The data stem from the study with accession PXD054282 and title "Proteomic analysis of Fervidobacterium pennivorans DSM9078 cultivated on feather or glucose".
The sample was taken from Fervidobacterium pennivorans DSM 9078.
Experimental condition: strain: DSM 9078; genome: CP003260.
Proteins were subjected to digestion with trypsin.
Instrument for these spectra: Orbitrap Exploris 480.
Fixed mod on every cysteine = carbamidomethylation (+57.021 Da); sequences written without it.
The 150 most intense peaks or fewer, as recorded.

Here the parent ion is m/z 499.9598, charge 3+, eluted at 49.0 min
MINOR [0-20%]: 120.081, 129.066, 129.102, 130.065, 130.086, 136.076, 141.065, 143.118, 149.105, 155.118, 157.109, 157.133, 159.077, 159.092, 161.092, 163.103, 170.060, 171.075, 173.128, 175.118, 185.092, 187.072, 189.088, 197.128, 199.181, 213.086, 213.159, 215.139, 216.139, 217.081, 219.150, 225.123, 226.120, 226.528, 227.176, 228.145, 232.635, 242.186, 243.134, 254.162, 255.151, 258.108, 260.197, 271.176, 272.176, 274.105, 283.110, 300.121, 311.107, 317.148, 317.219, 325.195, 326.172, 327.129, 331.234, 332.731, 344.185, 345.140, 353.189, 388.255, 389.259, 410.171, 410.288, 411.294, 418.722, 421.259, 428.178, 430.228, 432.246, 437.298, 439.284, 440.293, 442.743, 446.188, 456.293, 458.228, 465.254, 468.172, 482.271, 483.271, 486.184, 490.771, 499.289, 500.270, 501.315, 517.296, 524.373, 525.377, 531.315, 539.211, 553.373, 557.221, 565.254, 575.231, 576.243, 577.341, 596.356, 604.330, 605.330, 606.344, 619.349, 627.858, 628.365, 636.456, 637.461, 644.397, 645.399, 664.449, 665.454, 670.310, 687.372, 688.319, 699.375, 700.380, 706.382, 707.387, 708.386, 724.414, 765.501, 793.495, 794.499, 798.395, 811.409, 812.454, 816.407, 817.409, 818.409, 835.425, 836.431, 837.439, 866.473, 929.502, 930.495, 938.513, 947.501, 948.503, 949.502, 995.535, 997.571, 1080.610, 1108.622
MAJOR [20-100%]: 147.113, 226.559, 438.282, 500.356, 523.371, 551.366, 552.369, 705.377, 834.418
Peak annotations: [(129.066, "GA internal"), (129.102, "y1-18"), (130.086, "y1-17"), (147.113, "y1"), (159.077, "EG-28 internal"), (161.092, "TS-28 internal"), (163.103, "b3(2+)"), (171.075, "TS-18 internal"), (187.072, "EG internal"), (189.088, "TS internal"), (199.181, "LI-28 internal"), (215.139, "IE-28 internal"), (217.081, "SE internal"), (225.123, "IE-18 internal"), (227.176, "LI internal"), (228.145, "b2"), (242.186, "y2-18"), (243.134, "IE internal"), (258.108, "EGA internal"), (260.197, "y2"), (274.105, "SEG internal"), (325.195, "b3"), (331.234, "y3"), (332.731, "b6(2+)"), (344.185, "y7-18(2+)"), (345.140, "SEGA internal"), (353.189, "y7(2+)"), (388.255, "y4"), (389.259, "y4 13C"), (410.288, "a4"), (411.294, "a4 13C"), (421.259, "b4-17"), (438.282, "b4"), (439.284, "b4 13C"), (465.254, "y9-18(2+)"), (517.296, "y5"), (523.371, "a5"), (524.373, "a5 13C"), (525.377, "a5 13C2"), (551.366, "b5"), (552.369, "b5 13C"), (553.373, "b5 13C2"), (604.330, "y6"), (605.330, "y6 13C"), (636.456, "a6"), (637.461, "a6 13C"), (664.449, "b6"), (665.454, "b6 13C"), (687.372, "y7-18"), (705.377, "y7"), (706.382, "y7 13C"), (707.387, "y7 13C2"), (708.386, "y7 13C3"), (765.501, "a7"), (793.495, "b7"), (794.499, "b7 13C"), (816.407, "y8-18"), (817.409, "y8-18 13C"), (818.409, "y8-18 13C2"), (834.418, "y8"), (835.425, "y8 13C"), (836.431, "y8 13C2"), (837.439, "y8 13C3"), (947.501, "y9"), (948.503, "y9 13C"), (949.502, "y9 13C2")]
What it could be:
  RAPLIIETSEGAIK 99%
Precursor error: +0.9 ppm
Share of listed intensity explained: 68%
Bonds covered: 12 of 13
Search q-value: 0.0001
Protein: Fructose-1,6-bisphosphate aldolase, class II (Ferpe_0489, H9UAT4)
Position in protein: 41-54
Residues the ladder does not order: R1-A2